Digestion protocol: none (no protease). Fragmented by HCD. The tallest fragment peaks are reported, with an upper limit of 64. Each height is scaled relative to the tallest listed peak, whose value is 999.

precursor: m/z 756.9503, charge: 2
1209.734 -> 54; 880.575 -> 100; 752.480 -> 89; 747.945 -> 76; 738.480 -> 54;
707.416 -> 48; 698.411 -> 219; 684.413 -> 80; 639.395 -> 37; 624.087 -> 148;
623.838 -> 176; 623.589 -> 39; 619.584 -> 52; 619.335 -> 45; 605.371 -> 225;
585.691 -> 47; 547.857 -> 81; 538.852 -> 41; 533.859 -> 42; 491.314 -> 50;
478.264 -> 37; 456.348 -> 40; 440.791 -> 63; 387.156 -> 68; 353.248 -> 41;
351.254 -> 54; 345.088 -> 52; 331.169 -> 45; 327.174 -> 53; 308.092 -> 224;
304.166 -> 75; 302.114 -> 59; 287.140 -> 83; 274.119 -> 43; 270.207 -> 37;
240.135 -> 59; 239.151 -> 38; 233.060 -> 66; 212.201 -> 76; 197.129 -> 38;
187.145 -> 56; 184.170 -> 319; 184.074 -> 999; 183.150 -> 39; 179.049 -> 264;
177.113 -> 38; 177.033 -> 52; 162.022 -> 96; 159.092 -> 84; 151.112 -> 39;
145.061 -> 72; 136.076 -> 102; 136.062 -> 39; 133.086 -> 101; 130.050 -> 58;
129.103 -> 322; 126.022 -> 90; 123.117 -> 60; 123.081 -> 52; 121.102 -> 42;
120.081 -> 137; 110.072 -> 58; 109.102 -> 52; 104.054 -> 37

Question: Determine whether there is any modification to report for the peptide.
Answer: Yes. The peptide carries the following: acetylation on the N-terminus.

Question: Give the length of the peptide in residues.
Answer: A total of 13 residues.

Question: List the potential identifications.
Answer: {"[+42.0106]-AGRKLALKTIDWV": 0.99}

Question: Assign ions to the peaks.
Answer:
- Imm-W, 159.092
- y2, 304.166
- b3, 327.174
- b8 2+, 440.791
- b9 2+, 491.314
- b10-H2O 2+, 538.852
- b10 2+, 547.857
- b11 2+, 605.371
- b6, 639.395
- b12 2+, 698.411
- precursor-H2O 2+, 747.945
- b7, 752.480
- b8, 880.575
- b11, 1209.734

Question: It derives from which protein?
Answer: ATP synthase peripheral stalk subunit d, mitochondrial (Atp5pd, Q9DCX2), residues 2 to 14.